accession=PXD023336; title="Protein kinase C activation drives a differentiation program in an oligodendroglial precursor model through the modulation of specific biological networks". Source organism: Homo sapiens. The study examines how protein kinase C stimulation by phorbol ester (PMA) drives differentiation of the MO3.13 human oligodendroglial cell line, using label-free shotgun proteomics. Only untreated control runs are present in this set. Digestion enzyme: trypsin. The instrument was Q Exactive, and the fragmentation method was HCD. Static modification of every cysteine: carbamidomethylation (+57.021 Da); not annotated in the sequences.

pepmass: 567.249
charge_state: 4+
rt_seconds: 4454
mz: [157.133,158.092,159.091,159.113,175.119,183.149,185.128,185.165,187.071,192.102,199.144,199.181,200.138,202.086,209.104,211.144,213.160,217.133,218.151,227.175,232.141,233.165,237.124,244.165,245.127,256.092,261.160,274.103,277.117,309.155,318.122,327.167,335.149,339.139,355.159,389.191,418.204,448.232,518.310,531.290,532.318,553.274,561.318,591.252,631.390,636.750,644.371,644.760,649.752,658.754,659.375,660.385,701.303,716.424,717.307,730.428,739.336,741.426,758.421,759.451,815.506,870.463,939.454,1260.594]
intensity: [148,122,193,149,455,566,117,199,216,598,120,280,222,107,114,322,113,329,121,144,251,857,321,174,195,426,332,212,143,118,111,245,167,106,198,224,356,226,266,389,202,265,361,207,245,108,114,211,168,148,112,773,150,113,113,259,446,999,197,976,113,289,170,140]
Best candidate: YTPSGQAGAAASESLFVSNHAY with a calcium ion in place of two protons (+37.947 Da) (unlocalised)
P(correct): 40%
Interpreted peaks:
y5 591.252
y13++ 717.307
a2 237.124